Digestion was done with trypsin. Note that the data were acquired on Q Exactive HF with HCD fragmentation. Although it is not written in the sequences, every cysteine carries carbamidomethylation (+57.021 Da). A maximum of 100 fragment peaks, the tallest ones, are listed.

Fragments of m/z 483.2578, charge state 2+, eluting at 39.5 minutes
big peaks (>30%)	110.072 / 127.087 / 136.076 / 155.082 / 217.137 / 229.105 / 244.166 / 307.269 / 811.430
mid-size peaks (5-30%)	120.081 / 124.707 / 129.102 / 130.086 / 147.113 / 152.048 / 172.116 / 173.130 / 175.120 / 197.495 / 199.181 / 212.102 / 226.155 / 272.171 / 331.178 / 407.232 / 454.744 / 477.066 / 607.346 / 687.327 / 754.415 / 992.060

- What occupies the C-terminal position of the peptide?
  K = lysine.

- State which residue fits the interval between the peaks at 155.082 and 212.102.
  A residue mass of 57.021, that of glycine (G), matches the observed gap of 57.020.

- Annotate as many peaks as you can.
  147.113 y1 +K | 244.166 y2 +P | 407.232 y3 +Y | 607.346 y5 +SI | 754.415 y6 +F | 811.430 y7 +G | 454.744 y8^2 +P | 155.082 b2 +GP | 212.102 b3 +G | 129.102 y1-18 | 130.086 y1-17 | 226.155 y2-18 | 127.087 a2 | 120.081 imm. F | 136.076 imm. Y

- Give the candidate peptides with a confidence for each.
  GPGFSIYPK (0.99)

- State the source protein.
  Putative bent (V5GHA0), residues 833 to 841; the same sequence is also encoded elsewhere (other genes: 1).

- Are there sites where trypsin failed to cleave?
  No, none.

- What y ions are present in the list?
  y1, y2, y3, y5, y6, y7 and y8.